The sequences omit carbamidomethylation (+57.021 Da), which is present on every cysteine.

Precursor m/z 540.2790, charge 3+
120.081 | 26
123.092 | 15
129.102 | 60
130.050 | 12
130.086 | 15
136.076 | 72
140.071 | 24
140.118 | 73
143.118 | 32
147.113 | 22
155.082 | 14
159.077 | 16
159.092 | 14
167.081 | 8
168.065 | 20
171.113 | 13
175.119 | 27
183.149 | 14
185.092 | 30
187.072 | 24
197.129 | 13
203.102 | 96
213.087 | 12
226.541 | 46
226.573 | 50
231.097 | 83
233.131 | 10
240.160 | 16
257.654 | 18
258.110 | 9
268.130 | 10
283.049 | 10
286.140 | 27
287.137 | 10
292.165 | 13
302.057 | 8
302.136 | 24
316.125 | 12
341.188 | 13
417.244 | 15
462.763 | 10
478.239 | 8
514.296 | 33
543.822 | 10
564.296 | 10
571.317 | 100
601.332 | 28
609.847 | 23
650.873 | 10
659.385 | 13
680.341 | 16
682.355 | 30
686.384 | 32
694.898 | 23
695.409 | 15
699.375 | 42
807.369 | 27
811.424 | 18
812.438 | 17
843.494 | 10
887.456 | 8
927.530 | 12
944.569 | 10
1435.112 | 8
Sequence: YKWEAEIQGPLER
Estimated confidence: 99%
Mods: none | Elemental formula: C74H111N19O22 | Explained intensity: 27% | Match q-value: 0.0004 | Observed mass: 1617.815 Da | Order taken from the database: Y1-K2, E4-E6, L11-E12
Fragment ions: {"imm Y": 136.076, "imm W": 159.092, "y1": 175.119, "y4++": 257.654, "y2-NH3": 287.137, "b2": 292.165, "y6-H2O++": 341.188, "y3": 417.244, "b3": 478.239, "y4": 514.296, "y5": 571.317, "y6-NH3": 682.355, "y6": 699.375, "b6": 807.369}

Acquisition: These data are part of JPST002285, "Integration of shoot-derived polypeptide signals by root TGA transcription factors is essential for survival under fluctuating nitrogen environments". The material is from Arabidopsis thaliana. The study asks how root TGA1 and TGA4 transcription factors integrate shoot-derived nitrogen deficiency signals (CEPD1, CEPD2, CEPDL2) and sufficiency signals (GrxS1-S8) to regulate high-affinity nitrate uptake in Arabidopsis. The protease here was trypsin. Fragmentation by HCD; spectra measured on Orbitrap Exploris 480.